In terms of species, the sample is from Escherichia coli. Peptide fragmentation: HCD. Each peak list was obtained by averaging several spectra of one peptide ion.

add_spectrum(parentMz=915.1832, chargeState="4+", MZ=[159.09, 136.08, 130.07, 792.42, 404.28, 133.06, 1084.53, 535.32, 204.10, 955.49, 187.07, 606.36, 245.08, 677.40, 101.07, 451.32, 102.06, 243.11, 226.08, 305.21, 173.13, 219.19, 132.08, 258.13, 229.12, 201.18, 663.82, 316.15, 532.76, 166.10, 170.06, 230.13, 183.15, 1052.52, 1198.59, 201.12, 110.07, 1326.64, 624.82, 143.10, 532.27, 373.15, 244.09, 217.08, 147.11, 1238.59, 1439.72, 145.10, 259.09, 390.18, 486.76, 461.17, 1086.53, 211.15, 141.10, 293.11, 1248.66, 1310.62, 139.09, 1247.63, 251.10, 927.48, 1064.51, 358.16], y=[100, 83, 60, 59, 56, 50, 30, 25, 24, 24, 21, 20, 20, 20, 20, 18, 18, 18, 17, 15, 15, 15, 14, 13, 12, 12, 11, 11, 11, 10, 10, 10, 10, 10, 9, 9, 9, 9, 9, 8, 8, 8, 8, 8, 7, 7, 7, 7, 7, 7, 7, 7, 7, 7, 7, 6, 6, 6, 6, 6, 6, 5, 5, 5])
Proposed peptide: (+304.21)-VMAADYENQLDEFSLDAPIVAHENYQWAN
Certainty: very strong, 99%
Modified residues: an iTRAQ 8-plex tag on the N-terminus; Organism: Escherichia coli; Stretches of unproven order: D11-Q26
Assigned peaks: 159.09 (imm. W) | 136.08 (imm. Y) | 792.42 (b5) | 404.28 (b1) | 133.06 (y1) | 1084.53 (b7) | 535.32 (b2) | 204.10 (y2) | 955.49 (b6) | 187.07 (y2-NH3) | 606.36 (b3) | 245.08 (internal DE) | 677.40 (b4) | 101.07 (imm. Q) | 102.06 (imm. E) | 243.11 (internal NQ) | 226.08 (internal EN-H2O) | 305.21 (intact tag) | 173.13 (internal SL-CO) | 258.13 (internal WA) | 229.12 (internal LD) | 663.82 (y11-H2O 2+) | 316.15 (internal SLD) | 230.13 (internal WA-CO) | 183.15 (internal PI-CO) | 1198.59 (b8) | 201.12 (internal SL) | 110.07 (imm. H) | 1326.64 (b9) | 373.15 (y3-NH3) | 244.09 (internal EN) | 217.08 (internal DE-CO) | 1439.72 (b10) | 390.18 (y3) | 211.15 (internal PI) | 293.11 (internal YE) | 358.16 (internal LDE)